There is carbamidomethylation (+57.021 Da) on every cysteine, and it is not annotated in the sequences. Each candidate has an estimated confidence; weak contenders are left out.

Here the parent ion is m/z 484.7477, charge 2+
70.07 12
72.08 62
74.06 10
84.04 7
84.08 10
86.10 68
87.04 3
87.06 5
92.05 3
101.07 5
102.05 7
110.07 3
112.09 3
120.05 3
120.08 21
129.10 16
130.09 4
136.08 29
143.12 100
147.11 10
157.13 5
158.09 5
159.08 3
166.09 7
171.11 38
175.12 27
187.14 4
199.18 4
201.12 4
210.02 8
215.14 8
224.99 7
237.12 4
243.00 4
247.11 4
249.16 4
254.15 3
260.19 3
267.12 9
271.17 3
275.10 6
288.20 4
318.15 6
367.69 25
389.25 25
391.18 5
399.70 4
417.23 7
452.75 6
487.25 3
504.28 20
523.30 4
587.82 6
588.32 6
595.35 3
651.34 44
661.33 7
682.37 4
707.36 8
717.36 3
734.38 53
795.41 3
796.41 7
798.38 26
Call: AVM(+15.99)FDTLR - 99%
Elemental formula: C42H69N11O13S
Monoisotopic mass: 967.4797 Da
Precursor error: +1.2 ppm
Intensity explained: 70%
Bonds covered: 6 of 7
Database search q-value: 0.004
Precursor neutral mass: 967.481 Da
Fragment matches: 72.08 (imm. V) | 74.06 (imm. T) | 86.10 (imm. L/I) | 112.09 (imm. R-NH3) | 120.08 (imm. F) | 143.12 (a2) | 158.09 (y1-NH3) | 171.11 (b2) | 175.12 (y1) | 187.14 (int(TL-CO)) | 215.14 (int(TL)) | 247.11 (int(VM(+15.99))) | 254.15 (b3-CH4SO) | 271.17 (y2-NH3) | 288.20 (y2) | 318.15 (b3) | 367.69 (y6-CH4SO^2+) | 389.25 (y3) | 391.18 (y6-NH3^2+) | 399.70 (y6^2+) | 452.75 (p-CH4SO^2+) | 487.25 (y4-NH3) | 504.28 (y4) | 651.34 (y5) | 734.38 (y6-CH4SO) | 798.38 (y6)

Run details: Experimental condition: organism: bacterioplankton community (unclassified bacteria); material: seawater, 0.2-3 µm filter fraction (free-living bacteria); setting: coastal North Sea, 1 m depth, spring phytoplankton bloom; time: sampling day 7; time of day: 9 pm (late); fraction: gel slice 19. Digestion: trypsin. Fragmentation: HCD; instrument: Q Exactive.